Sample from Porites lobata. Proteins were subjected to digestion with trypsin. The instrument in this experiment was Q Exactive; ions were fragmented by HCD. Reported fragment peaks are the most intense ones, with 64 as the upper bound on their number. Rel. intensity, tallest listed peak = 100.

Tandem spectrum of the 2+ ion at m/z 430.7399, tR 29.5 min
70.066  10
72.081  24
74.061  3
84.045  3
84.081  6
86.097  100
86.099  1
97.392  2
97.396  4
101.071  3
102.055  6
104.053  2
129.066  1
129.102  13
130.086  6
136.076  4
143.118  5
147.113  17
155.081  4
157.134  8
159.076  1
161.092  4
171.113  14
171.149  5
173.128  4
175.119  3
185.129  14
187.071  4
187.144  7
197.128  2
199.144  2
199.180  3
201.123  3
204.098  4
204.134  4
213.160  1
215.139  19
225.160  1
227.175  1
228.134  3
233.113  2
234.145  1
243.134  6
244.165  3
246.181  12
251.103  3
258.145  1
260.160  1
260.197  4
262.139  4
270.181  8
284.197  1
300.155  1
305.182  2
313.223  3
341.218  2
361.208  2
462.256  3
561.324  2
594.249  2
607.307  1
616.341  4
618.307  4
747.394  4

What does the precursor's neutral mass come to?
Take the m/z, subtract 1.00728, multiply what remains by 2, and you get 859.465 Da.

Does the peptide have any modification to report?
No modifications to list.

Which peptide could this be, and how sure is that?
- LGEVTVDK [firm, 99%]

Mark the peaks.
72.081 V immonium; 74.061 T immonium; 84.045 E-H2O immonium; 84.081 K-NH3 immonium; 86.097 L/I immonium; 102.055 E immonium; 129.102 y1-H2O; 130.086 y1-NH3; 143.118 a2; 147.113 y1; 159.076 internal GE-CO; 171.113 b2; 173.128 internal VT-CO; 187.071 internal GE; 201.123 internal VT; 262.139 y2; 300.155 b3; 361.208 y3; 462.256 y4; 561.324 y5; 747.394 y7

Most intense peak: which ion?
Identity of m/z 86.097: L/I immonium - the immonium ion of leucine or isoleucine.